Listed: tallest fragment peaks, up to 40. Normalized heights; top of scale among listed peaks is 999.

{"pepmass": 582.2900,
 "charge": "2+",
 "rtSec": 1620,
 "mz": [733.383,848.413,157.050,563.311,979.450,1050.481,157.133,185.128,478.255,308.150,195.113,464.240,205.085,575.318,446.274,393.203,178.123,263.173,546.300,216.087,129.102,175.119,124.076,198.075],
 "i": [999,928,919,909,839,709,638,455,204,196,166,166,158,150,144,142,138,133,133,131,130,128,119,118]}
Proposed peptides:
  IAMDGTEGLTR	near certain
Monoisotopic mass: 1162.5652 Da | Precursor mass error: +0.2 ppm | Cleavages seen: 7 of 10 | Cleavage: one end was not made by the enzyme
Explained peaks: a2 157.133, y1 175.119, b2 185.128, y4 446.274, y5 575.318, y7 733.383, y8 848.413, y9 979.450, y10 1050.481

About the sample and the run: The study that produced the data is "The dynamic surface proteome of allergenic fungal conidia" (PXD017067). Sample conditions: material: resting conidia. The peptides come from proteins digested with trypsin. The mass spectrometer was Q Exactive.